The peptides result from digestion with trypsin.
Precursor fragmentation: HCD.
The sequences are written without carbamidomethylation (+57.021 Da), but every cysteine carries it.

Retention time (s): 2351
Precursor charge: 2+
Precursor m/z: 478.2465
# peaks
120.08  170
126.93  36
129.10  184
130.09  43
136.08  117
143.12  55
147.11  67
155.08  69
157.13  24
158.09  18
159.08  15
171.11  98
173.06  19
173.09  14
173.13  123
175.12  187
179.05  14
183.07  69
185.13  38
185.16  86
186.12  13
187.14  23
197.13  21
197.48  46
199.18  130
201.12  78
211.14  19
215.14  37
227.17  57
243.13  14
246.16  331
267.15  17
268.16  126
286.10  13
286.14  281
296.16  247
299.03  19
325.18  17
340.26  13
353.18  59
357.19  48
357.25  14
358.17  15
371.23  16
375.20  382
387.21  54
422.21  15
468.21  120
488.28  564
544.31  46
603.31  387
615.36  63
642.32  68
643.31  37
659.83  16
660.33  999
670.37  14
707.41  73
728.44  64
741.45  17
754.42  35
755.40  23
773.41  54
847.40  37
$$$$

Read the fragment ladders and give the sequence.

From precursor m/z 478.2465 and charge 2+, the neutral mass comes to 954.478 Da.

In the y series, reading runs from the C-terminus and begins at water plus a proton (19.018):
y1 175.12: +156.10 = R
y2 246.16: +71.04 = A
y3 375.20: +129.04 = E
y4 488.28: +113.08 = L/I
y5 603.31: +115.03 = D
y6 660.33: +57.02 = G
y7 773.41: +113.08 = L/I
Remainder from the last y ion to MH+: 182.08 = a gap, not read here

b series, read from the N-terminus, beginning at a proton (1.007):
b? 183.07: +182.06 = a gap, not read here
b? 296.16: +113.09 = L/I
b? 353.18: +57.02 = G
b? 468.21: +115.03 = D

These steps get as far as (182.06 Da)LGDLEAR, leaving the gaps open. Any L could be I.

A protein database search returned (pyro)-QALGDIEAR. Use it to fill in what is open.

182.06 = (pyro)-QA (calculated 182.069)
The peptide's calculated mass is 954.477 Da.

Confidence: 0.99
Peak annotations:
143.12: internal LG-CO
155.08: a2
157.13: internal AL-CO
158.09: y1-NH3
171.11: internal LG
173.06: internal GD
175.12: y1
183.07: b2
185.13: internal AL
215.14: internal IE-CO
243.13: internal IE
246.16: y2
268.16: a3
286.14: internal LGD
296.16: b3
325.18: a4
353.18: b4
357.19: y3-H2O
358.17: y3-NH3
375.20: y3
387.21: y7^2
468.21: b5
488.28: y4
603.31: y5
642.32: y6-H2O
643.31: y6-NH3
660.33: y6
755.40: y7-H2O
773.41: y7
Probable second peptide in the scan: LLLAVVGRN, 2+, precursor 477.81. Ions: b2 227.17, b3 340.26, y5 544.31, y6 615.36, y7 728.44